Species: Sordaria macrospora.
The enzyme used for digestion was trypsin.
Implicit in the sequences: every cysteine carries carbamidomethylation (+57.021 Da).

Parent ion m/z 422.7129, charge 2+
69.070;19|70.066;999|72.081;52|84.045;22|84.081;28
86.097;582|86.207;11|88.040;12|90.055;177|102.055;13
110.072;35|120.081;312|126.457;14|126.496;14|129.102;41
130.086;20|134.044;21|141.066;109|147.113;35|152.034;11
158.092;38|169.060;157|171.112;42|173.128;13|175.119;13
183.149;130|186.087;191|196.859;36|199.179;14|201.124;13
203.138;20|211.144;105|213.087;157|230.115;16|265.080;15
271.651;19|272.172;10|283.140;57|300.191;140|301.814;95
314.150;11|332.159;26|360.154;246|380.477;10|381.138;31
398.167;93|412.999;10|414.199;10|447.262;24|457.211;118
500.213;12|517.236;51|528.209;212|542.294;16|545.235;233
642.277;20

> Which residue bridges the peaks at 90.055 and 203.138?
A difference of 113.083 is observed; it matches leucine or isoleucine (L/I), residue mass 113.084.

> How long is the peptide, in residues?
The peptide has 8 residues.

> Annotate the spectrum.
90.055 [y1], 203.138 [y2], 300.191 [y3], 447.262 [y4], 186.087 [b2], 283.140 [b3], 398.167 [b4], 545.235 [b5], 642.277 [b6], 169.060 [b2-NH3], 381.138 [b4-NH3], 528.209 [b5-NH3], 158.092 [a2], 517.236 [a5], 414.199 [precursor-NH3^2], 183.149 [int(PI-CO)], 211.144 [int(PI)], 213.087 [int(PD)], 360.154 [int(PDF)], 457.211 [int(PDFP)], 70.066 [immonium P], 86.097 [immonium L/I], 88.040 [immonium D], 120.081 [immonium F]

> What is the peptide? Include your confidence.
- ANPDFPIA: firm

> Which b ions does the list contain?
b2, b3, b4, b5 and b6.

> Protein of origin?
Importin N-terminal domain-containing protein (SMACR_04697, A0A8S8ZN91), residues 35 to 42.

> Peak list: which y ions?
y1, y2, y3 and y4.